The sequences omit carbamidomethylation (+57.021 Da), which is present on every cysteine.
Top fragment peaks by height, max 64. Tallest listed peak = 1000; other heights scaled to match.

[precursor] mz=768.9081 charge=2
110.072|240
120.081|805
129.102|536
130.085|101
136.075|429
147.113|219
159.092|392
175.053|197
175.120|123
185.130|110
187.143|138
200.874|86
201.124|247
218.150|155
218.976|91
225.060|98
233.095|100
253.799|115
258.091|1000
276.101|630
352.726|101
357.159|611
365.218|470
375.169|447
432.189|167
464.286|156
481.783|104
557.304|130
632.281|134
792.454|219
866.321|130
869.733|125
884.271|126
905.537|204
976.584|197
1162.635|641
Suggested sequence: (carb)-MTVGEALTNLVFAK [0.90]
Modifications: carbamylation on the N-terminus; Molecular formula: C68H113N17O21S; Theoretical neutral mass: 1535.8018 Da; Mass error: -0.1 ppm; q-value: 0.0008; Protein match: Phosphoribosylformylglycinamidine synthase (NEMVEDRAFT_v1g79992, A7RFF5); Location: 762-775; Taxon: Nematostella vectensis
Fragment ions: 147.113 y1, 218.150 y2, 365.218 y3, 464.286 y4, 792.454 y7, 905.537 y8, 976.584 y9, 1162.635 y11, 175.053 b1, 276.101 b2, 375.169 b3, 432.189 b4, 129.102 y1-H2O, 130.085 y1-NH3, 201.124 y2-NH3, 258.091 b2-H2O, 357.159 b3-H2O, 185.130 int(AL), 120.081 imm. F

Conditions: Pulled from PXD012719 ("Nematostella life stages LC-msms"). The sample analysed here came from Nematostella vectensis. Digestion: trypsin. Instrument: Q Exactive. Note that fragments of known charge are reported as if singly charged.